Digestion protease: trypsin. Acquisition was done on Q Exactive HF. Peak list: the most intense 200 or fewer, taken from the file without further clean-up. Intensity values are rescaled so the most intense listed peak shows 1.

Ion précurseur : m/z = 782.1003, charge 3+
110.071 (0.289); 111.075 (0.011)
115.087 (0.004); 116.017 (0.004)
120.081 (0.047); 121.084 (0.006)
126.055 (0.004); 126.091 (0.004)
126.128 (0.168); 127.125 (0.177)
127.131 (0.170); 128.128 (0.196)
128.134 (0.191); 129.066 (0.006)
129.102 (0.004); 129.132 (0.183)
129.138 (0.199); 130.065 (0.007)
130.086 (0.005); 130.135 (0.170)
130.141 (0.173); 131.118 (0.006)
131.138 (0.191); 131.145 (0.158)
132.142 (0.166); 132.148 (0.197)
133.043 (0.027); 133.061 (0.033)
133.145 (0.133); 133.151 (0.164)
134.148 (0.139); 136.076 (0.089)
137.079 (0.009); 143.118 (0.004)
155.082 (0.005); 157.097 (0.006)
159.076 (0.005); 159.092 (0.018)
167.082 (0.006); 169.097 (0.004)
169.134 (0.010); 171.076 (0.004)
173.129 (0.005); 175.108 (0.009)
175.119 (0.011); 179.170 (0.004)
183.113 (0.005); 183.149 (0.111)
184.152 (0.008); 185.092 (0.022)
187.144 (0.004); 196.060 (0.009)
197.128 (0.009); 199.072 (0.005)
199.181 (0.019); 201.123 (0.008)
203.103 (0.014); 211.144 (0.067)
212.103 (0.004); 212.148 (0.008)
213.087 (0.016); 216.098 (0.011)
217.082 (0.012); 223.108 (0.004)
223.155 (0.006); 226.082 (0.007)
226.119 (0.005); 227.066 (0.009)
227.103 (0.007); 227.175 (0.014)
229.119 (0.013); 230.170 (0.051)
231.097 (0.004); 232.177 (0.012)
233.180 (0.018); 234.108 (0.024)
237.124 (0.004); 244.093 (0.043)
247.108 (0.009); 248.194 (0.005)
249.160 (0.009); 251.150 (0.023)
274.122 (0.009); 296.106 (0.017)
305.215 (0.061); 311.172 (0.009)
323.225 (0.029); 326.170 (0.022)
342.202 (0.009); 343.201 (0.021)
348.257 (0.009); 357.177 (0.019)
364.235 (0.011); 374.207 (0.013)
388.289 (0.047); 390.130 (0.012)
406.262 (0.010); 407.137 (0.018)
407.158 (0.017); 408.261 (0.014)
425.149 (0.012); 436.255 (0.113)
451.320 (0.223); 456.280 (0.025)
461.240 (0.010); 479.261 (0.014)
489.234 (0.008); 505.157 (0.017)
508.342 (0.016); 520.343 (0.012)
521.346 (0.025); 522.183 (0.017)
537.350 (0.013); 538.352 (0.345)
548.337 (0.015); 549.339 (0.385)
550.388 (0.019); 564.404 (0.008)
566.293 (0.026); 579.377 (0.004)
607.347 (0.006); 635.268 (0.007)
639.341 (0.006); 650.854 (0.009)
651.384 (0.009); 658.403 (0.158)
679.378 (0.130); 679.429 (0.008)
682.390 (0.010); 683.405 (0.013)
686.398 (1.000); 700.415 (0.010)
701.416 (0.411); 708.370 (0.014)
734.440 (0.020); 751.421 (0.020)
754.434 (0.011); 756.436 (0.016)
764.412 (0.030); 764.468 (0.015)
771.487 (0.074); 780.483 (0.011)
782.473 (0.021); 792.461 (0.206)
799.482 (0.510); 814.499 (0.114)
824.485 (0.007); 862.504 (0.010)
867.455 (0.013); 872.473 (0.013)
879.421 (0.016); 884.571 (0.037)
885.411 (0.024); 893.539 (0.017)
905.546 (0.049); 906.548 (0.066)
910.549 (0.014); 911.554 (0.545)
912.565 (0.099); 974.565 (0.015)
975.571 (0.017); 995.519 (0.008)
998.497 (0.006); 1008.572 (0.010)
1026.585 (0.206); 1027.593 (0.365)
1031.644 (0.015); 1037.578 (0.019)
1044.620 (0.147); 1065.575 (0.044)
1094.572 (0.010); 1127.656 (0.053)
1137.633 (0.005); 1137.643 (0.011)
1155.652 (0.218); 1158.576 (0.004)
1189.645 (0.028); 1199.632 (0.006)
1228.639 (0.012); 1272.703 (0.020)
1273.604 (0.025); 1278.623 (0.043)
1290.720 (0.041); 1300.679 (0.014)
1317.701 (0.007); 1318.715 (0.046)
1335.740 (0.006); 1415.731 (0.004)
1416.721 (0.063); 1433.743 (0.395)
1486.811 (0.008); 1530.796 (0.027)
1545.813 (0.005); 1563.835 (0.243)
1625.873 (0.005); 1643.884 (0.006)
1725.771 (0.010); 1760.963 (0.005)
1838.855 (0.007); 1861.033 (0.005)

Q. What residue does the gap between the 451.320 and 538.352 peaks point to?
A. For a gap of 87.032, the match is serine (S), with residue mass 87.032.

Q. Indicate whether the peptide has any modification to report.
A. Yes, the following: a TMTpro tag on the N-terminus and a TMTpro tag on K14.

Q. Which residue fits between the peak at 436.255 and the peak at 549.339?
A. The observed gap, 113.084, agrees with the residue mass of leucine or isoleucine (L/I), 113.084.

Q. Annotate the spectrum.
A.
m/z 451.320: y1
m/z 538.352: y2
m/z 701.416: y3
m/z 814.499: y4
m/z 911.554: y5
m/z 456.280: y5^2
m/z 1026.585: y6
m/z 1189.645: y7
m/z 1317.701: y8
m/z 1545.813: y10
m/z 436.255: b1
m/z 549.339: b2
m/z 686.398: b3
m/z 799.482: b4
m/z 1027.593: b6
m/z 1155.652: b7
m/z 1318.715: b8
m/z 1433.743: b9
m/z 1530.796: b10
m/z 1643.884: b11
m/z 520.343: y2-H2O
m/z 683.405: y3-H2O
m/z 342.202: y3-H2O^2
m/z 893.539: y5-H2O
m/z 1008.572: y6-H2O
m/z 764.412: y10-H2O^2
m/z 1137.643: b7-H2O
m/z 650.854: b8-H2O^2
m/z 1415.731: b9-H2O
m/z 1416.721: b9-NH3
m/z 708.370: b9-H2O^2
m/z 1625.873: b11-H2O
m/z 408.261: a1
m/z 521.346: a2
m/z 658.403: a3
m/z 771.487: a4
m/z 1127.656: a7
m/z 1290.720: a8
m/z 183.149: int(PL-CO)
m/z 185.092: int(DP-CO)
m/z 199.181: int(LI-CO)
m/z 201.123: int(ID-CO)
m/z 211.144: int(PL)
m/z 213.087: int(DP)
m/z 216.098: int(DQ-CO)
m/z 223.155: int(LH-CO)
m/z 227.175: int(LI)
m/z 229.119: int(ID)
m/z 244.093: int(DQ)
m/z 251.150: int(LH)
m/z 326.170: int(DPL)
m/z 357.177: int(IDQ)
m/z 364.235: int(LHL)
m/z 374.207: int(PLY)
m/z 407.158: int(DQY)
m/z 461.240: int(PLYS)
m/z 479.261: int(HLID)
m/z 489.234: int(YDPL)
m/z 522.183: int(DQYD)
m/z 110.071: H immonium
m/z 136.076: Y immonium
m/z 305.215: cleaved tag
m/z 126.128: reporter
m/z 127.125: reporter
m/z 127.131: reporter
m/z 128.128: reporter
m/z 128.134: reporter
m/z 129.132: reporter
m/z 129.138: reporter
m/z 130.135: reporter
m/z 130.141: reporter
m/z 131.138: reporter
m/z 131.145: reporter
m/z 132.142: reporter
m/z 132.148: reporter
m/z 133.145: reporter
m/z 133.151: reporter
m/z 134.148: reporter
m/z 111.075: H immonium+i
m/z 137.079: Y immonium+i
m/z 184.152: int(PL-CO)+i
m/z 212.148: int(PL)+i
m/z 912.565: y5+i

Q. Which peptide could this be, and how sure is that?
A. (tmtpro)-MLHLIDQYDPLYSK(tmtpro) (0.99)

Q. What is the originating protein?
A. Volume-regulated anion channel subunit LRRC8A (Lrrc8a, Q4V8I7), residues 375 to 388.

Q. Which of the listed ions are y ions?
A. y1, y2, y3, y4, y5, y6, y7, y8 and y10.

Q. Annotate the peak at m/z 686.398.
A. The peak at m/z 686.398 is the ion b3, which here means the first 3 residues (MLH), charge 1+.

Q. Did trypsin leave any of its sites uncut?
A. No, none.